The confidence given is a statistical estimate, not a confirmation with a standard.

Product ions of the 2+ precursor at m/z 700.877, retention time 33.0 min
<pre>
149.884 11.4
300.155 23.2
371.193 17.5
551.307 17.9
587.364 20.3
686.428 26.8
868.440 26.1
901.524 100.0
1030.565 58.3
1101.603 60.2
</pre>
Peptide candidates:
  ADIAESQVNK(+57.02)LR: doubtful
Marked peaks: y7 = 901.524 | y9 = 1101.603 | y8 = 1030.565 | y5 = 686.428 | b3 = 300.155 | y4 = 587.364 | y9^2+ = 551.307 | b4 = 371.193

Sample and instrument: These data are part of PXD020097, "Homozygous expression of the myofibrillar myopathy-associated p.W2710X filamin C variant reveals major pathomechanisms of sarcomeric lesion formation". organism=Mus musculus. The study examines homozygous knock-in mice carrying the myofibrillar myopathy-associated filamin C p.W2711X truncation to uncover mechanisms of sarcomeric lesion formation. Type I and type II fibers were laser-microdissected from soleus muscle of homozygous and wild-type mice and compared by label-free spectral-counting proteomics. Conditions of this sample: material: soleus muscle fiber sarcoplasm, laser-microdissected; extract: tryptic digest. Cleaved with trypsin. Mass spectrometer: Q Exactive.